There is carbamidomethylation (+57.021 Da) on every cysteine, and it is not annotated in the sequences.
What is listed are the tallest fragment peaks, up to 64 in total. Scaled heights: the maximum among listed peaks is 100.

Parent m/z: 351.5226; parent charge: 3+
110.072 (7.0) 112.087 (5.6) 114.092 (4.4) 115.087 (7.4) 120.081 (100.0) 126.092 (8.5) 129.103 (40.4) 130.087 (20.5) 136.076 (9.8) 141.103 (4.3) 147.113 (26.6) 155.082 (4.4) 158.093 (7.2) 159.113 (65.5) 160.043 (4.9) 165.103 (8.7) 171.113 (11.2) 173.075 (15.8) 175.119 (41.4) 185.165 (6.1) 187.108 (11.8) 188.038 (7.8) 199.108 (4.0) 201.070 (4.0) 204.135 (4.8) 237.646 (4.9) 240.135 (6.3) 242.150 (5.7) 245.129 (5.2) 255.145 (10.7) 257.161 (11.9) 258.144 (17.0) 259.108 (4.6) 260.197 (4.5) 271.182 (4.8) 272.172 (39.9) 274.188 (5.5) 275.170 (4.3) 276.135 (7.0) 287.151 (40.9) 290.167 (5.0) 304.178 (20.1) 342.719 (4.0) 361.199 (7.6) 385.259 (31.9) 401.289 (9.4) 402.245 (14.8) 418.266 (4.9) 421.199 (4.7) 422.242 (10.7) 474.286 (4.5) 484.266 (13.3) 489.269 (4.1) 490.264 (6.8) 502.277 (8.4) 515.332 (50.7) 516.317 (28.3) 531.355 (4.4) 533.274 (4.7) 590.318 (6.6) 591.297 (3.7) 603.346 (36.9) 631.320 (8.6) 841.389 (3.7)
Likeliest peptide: FRPTEFQK [0.99]
Mods: none
Monoisotopic mass: 1051.5451 Da
Intensity explained: 37%
Backbone bonds with an ion: 5 of 7
Protein: Uncharacterized protein (A0A8R1WGD7)
Location: 39-46
Organism: Bombyx mori
Neutral mass: 1051.546 Da
Residues whose order the peaks leave open: F1-R2, P3-T4
Peak labels: {"112.087": "R-NH3 immonium", "120.081": "F immonium", "129.103": "y1-H2O", "130.087": "y1-NH3", "147.113": "y1", "257.161": "y2-H2O", "258.144": "y2-NH3", "275.170": "y2", "287.151": "b2-NH3", "304.178": "b2", "422.242": "y3", "474.286": "a4", "484.266": "b4-H2O", "502.277": "b4", "533.274": "y4-H2O", "631.320": "b5"}

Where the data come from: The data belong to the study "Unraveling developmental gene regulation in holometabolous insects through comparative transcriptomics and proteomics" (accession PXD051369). Origin (species): Bombyx mori. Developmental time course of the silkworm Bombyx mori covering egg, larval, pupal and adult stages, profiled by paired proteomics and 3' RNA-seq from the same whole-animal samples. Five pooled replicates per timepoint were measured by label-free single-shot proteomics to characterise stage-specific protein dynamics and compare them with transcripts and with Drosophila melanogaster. The sample: material: whole animal; time: pupa, day 3 post-pupation; stage: pupa. Digestion protease: trypsin. Fragmentation: HCD; instrument: Orbitrap Exploris 480.